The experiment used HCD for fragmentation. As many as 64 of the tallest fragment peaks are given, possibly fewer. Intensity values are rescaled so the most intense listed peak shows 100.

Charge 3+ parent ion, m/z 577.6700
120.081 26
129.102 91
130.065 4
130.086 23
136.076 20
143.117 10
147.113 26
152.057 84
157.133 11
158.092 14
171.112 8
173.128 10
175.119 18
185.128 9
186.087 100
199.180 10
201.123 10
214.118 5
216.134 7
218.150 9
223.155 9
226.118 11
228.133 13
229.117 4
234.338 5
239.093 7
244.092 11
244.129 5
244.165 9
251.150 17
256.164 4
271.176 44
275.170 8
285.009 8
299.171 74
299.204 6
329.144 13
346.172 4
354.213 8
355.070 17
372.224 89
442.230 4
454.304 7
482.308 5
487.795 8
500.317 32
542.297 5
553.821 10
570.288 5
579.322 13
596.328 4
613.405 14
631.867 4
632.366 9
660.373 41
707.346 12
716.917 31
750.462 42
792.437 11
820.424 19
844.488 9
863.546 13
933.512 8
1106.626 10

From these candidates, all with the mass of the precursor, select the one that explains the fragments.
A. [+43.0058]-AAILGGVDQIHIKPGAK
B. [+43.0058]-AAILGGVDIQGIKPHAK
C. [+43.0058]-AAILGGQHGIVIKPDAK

Option A: [+43.0058]-AAILGGVDQIHIKPGAK.

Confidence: 0.99
Peaks accounted for: 129.102 y1-H2O, 130.086 y1-NH3, 143.117 internal LG-CO, 147.113 y1, 157.133 internal AI-CO, 158.092 a2, 171.112 internal LG, 185.128 internal AI, 186.087 b2, 201.123 y2-NH3, 214.118 internal GGV, 218.150 y2, 223.155 internal IH-CO, 226.118 internal PGA, 228.133 internal LGG, 244.092 internal DQ, 251.150 internal IH, 271.176 a3, 275.170 y3, 299.171 b3, 329.144 internal GGVD, 354.213 y4-H2O, 372.224 y4, 487.795 y9-NH3²⁺, 500.317 y5, 553.821 y10²⁺, 613.405 y6, 631.867 y12²⁺, 660.373 y13²⁺, 716.917 y14²⁺, 750.462 y7, 863.546 y8, 1106.626 y10